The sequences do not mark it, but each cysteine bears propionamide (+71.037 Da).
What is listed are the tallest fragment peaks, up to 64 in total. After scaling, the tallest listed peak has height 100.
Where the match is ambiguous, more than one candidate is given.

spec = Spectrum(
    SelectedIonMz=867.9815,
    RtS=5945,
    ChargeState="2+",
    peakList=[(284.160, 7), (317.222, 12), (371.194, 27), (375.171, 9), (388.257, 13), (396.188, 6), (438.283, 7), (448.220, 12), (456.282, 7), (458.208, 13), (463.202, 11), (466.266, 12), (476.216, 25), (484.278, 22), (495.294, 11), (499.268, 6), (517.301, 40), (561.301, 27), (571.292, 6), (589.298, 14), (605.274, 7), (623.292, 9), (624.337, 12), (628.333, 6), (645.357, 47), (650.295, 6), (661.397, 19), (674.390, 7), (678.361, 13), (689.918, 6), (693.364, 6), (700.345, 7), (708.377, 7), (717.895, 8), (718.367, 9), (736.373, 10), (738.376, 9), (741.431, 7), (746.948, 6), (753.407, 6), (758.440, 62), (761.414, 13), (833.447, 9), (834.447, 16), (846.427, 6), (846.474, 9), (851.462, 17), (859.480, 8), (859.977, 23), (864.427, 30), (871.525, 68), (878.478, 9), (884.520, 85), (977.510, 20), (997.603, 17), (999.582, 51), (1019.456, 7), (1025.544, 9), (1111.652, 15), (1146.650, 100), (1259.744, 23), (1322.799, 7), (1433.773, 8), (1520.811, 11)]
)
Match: ITSCIFQLLQEAGIK - 99%
PTMs: only the fixed ones | Chemical formula: C78H131N19O23S | Calculated monoisotopic mass: 1733.9386 Da | Share of listed intensity explained: 59% | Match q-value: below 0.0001 | Source protein: Bifunctional phosphoribosylaminoimidazole carboxylase/phosphoribosylaminoimidazole succinocarboxamide synthetase (PAICS, P22234) | Location: 60-74 | Species: Homo sapiens | Measured neutral mass: 1733.948 Da
Labelled peaks: 284.16 b3-H2O+, 317.22 y3+, 371.19 int LQE, 375.17 int SCI, 388.26 y4+, 448.22 a4+, 458.21 b4-H2O+, 476.22 b4+, 484.28 int LLQE, 517.30 y5+, 571.29 b5-H2O+, 589.30 b5+, 628.33 y6-NH3+, 645.36 y6+, 708.38 a6+, 718.37 b6-H2O+, 736.37 b6+, 758.44 y7+, 846.43 b7-H2O+, 864.43 b7+, 871.53 y8+, 977.51 b8+, 999.58 y9+, 1146.65 y10+, 1259.74 y11+, 1433.77 y12+, 1520.81 y13+
Likely co-fragmented peptide: EGGLGPLNIPLLADVTR (2+, m/z 867.99): 561.30 y5+, 624.34 b7+, 738.38 b8+, 851.46 b9+, 884.52 y8+, 997.60 y9+, 1111.65 y10+

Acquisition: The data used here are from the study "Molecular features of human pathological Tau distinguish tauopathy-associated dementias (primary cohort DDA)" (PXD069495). Organism: Homo sapiens. Conditions of this sample: material: cerebral cortex; clinical group: chronic traumatic encephalopathy; extract: sarkosyl-insoluble fraction. Digestion of the proteins employed trypsin. The spectra were recorded on timsTOF Pro.